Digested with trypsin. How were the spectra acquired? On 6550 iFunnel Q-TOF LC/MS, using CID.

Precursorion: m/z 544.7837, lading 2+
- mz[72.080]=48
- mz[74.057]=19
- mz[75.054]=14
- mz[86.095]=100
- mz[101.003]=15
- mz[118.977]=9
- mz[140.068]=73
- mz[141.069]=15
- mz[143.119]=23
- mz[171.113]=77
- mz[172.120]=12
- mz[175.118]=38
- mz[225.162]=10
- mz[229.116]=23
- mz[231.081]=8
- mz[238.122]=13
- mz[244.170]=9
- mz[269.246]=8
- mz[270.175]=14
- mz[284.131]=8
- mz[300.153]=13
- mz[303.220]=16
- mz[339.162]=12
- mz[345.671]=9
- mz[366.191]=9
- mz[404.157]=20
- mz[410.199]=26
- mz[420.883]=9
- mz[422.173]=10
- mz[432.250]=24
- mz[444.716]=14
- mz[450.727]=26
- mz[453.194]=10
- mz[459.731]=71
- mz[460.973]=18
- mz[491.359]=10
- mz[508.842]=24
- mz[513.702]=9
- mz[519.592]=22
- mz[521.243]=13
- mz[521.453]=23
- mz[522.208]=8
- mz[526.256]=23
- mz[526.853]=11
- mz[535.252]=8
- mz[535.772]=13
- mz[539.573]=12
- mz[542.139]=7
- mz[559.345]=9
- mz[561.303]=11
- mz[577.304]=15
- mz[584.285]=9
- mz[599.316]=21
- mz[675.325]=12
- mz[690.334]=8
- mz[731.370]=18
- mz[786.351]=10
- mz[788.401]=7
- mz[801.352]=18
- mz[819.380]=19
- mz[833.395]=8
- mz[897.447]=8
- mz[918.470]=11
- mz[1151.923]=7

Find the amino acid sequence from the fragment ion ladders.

Precursor record: m/z 544.7837 | charge 2+ | neutral mass 1087.553 Da.

y ladder, read from the C-terminal end, beginning with water plus a proton (19.018):
y1 175.118: +156.100 = R
y2 303.220: +128.102 = K
y3 432.250: +129.030 = E
y4 561.303: +129.053 = E
y5 690.334: +129.031 = E
y6 819.380: +129.046 = E
Whole peptide (MH+) minus the last y ion: 269.18 = a gap, perhaps L/I + R

b series | from N-terminus | start H+ (1.007):
b2 171.113: +170.106 = a gap, perhaps A + V, or G + L/I
b 786.351: +615.238 = a stretch of undetermined residues
The gap from the last b ion to the whole peptide (MH+, less water) is 284.20, which corresponds to a gap, perhaps K + R

b 171.113 plus y 819.380 differs from the neutral mass plus two protons by 99.07 = V

The steps fix {170.106}VEEEEKR, where a mass stands for residues that they leave open.

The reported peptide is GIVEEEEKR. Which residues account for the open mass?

170.106: GI, 170.106 by calculation
The peptide's calculated mass is 1087.551 Da.

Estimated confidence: 99%
Ion assignments: 72.080 imm. V | 86.095 imm. L/I | 143.119 a_2 | 171.113 b_2 | 175.118 y_1 | 303.220 y_2 | 345.671 y_5^2 | 410.199 y_6^2 | 432.250 y_3 | 450.727 y_7-18^2 | 459.731 y_7^2 | 535.772 prec-18^2 | 561.303 y_4 | 690.334 y_5 | 786.351 b_7 | 819.380 y_6 | 918.470 y_7